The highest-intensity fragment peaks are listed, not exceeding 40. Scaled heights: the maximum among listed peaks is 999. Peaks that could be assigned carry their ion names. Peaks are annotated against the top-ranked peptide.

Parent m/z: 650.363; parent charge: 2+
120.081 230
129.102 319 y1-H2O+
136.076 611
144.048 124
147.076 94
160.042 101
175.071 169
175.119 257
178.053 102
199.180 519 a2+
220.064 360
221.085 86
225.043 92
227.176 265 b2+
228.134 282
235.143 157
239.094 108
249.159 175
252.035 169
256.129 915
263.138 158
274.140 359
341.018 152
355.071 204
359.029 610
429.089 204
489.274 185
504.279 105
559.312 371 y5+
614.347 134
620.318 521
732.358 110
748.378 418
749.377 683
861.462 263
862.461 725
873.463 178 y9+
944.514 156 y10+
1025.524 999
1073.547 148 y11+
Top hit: LLEAGGSLPLSDK
Assignment confidence: probable, 90%
Other contenders: n/a
Mods: none; Explained intensity: 17%; Bond coverage: 4 of 12; Measured neutral mass: 1298.711 Da

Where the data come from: Digestion: trypsin. MS/MS acquired on Orbitrap Fusion. Charge deconvolution was applied to those fragments whose charge was readable.